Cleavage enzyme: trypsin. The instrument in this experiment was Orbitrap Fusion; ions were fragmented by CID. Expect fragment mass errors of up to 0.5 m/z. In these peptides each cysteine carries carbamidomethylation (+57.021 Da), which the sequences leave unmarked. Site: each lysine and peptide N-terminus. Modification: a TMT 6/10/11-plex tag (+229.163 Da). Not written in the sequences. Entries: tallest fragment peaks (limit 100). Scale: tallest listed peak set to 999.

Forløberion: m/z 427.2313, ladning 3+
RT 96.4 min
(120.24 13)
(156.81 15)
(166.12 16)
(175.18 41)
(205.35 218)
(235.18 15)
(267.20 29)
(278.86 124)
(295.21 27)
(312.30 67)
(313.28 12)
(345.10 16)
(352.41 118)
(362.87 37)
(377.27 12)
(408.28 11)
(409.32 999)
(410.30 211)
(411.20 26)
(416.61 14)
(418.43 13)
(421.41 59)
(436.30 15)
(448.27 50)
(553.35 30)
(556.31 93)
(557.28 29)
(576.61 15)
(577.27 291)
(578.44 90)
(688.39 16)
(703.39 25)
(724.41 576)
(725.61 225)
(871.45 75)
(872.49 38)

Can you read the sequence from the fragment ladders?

Precursor: m/z 427.2313; charge: 3+; neutral mass: 1278.672 Da.

y ions read from the C-terminal end; the starting point is water plus a proton (19.018):
y1 175.18: +156.16 = R
y2 312.30: +137.12 = H
y3 409.32: +97.02 = P
y4 556.31: +146.99 = F
y5 703.39: +147.08 = F
Subtract the last y ion from the whole peptide (MH+): 576.29 = a stretch that the mass alone does not identify

b series, N-terminal residue first, counted from a proton (1.007):
b1 377.27: +376.26 = F with the terminal +229.16
b2 448.27: +71.00 = A
b3 577.27: +129.00 = E
b4 724.41: +147.14 = F
b5 871.45: +147.04 = F
Mass difference, last b ion to MH+ minus H2O: 390.22 = a stretch that the mass alone does not identify

The peptide that matches is FAEFFPHR, with a calculated mass of 1278.671 Da.

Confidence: 0.99
Ion assignments: 175.18: y1 | 205.35: y3 2+ | 278.86: y4 2+ | 295.21: y2-NH3 | 312.30: y2 | 352.41: y5 2+ | 362.87: b4 2+ | 377.27: b1 | 409.32: y3 | 410.30: y3 iso1 | 421.41: precursor-H2O 3+ | 448.27: b2 | 553.35: b7 2+ | 556.31: y4 | 557.28: y4 iso1 | 577.27: b3 | 578.44: b3 iso1 | 703.39: y5 | 724.41: b4 | 871.45: b5 | 872.49: b5 iso1